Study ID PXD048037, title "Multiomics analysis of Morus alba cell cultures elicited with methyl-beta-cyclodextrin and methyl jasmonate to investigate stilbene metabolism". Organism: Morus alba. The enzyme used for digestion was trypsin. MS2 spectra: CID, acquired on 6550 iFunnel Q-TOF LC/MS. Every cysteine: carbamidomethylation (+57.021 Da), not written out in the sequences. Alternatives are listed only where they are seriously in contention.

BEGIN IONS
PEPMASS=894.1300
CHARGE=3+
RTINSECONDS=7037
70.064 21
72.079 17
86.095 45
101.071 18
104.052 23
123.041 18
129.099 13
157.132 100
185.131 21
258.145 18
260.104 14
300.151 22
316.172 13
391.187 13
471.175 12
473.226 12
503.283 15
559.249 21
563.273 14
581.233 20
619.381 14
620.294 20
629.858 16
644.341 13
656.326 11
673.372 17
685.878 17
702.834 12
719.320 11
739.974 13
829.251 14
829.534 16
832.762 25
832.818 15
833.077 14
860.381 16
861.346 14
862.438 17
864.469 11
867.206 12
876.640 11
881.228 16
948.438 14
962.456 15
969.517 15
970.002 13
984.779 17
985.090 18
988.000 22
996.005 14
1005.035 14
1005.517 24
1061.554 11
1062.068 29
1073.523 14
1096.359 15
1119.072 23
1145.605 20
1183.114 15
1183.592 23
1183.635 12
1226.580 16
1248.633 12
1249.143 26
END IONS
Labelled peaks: 72.079 = imm. V, 86.095 = imm. L/I, 101.071 = imm. Q, 104.052 = imm. M, 157.132 = a2, 185.131 = b2, 258.145 = y2-H2O, 316.172 = b3, 473.226 = internal ITEE, 503.283 = y4, 559.249 = b5, 629.858 = y11 2+, 832.762 = y23 3+, 862.438 = y16 2+, 969.517 = y18 2+, 996.005 = y19-H2O 2+, 1005.035 = y19 2+, 1061.554 = y20 2+, 1119.072 = y21 2+, 1145.605 = y10, 1183.114 = y22 2+, 1248.633 = y23 2+, 1249.143 = y23 2+ iso1
Ranking: {"AIMQDLATLTGGEVITEELGLNIEK plus a sodium ion in place of a proton (+21.982 Da), site not determined": 0.40, "none of these": 0.60}
Measured neutral mass: 2679.368 Da